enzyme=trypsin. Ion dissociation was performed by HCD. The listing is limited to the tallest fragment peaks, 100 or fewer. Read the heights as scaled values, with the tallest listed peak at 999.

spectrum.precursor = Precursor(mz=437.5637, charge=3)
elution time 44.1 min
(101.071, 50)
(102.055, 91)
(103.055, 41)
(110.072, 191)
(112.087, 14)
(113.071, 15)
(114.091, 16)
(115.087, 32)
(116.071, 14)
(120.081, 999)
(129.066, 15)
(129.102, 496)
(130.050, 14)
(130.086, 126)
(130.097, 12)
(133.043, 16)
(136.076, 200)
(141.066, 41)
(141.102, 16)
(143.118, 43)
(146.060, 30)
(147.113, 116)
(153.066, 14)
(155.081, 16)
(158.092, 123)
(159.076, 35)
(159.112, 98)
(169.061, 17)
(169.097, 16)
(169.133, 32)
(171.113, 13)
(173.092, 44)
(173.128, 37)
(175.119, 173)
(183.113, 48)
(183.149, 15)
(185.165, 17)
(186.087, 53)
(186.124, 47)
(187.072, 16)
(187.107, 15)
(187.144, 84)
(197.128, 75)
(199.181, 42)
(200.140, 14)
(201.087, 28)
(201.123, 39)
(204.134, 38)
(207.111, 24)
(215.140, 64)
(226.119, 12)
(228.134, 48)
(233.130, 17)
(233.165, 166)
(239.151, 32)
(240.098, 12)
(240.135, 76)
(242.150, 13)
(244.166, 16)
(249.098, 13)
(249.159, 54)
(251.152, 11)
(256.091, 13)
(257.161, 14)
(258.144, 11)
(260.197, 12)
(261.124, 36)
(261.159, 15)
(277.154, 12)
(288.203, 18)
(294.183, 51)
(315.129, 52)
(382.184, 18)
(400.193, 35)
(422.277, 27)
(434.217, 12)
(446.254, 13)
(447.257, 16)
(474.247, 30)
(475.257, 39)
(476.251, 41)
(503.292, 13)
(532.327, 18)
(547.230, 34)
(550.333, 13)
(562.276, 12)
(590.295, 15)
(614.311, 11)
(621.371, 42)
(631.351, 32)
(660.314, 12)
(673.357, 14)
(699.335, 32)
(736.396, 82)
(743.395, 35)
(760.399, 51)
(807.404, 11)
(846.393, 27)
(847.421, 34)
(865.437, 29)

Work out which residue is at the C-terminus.
Lysine, symbol K.

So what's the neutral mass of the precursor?
1309.669 Da; that is (m/z − 1.00728) times 3.

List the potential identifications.
FLNAEN(+0.98)AQKFK 99%

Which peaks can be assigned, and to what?
y1 at 147.113, y2 at 294.183, y3 at 422.277, y4 at 550.333, y5 at 621.371, y6 at 736.396, y7 at 865.437, b2 at 261.159, y1-18 at 129.102, y1-17 at 130.086, y2-17 at 277.154, y4-18 at 532.327, y7-18 at 847.421, a2 at 233.165, internal NAE at 315.129, Imm-Q at 101.071, Imm-E at 102.055, Imm-F at 120.081
Likely also present: ERNM(+15.99)LLTLEQEAKR/4 at m/z 437.48, with y1 at 175.119, b3 at 400.193, y4 at 503.292, b4 at 547.230, y5 at 631.351, b5 at 660.314, y6 at 760.399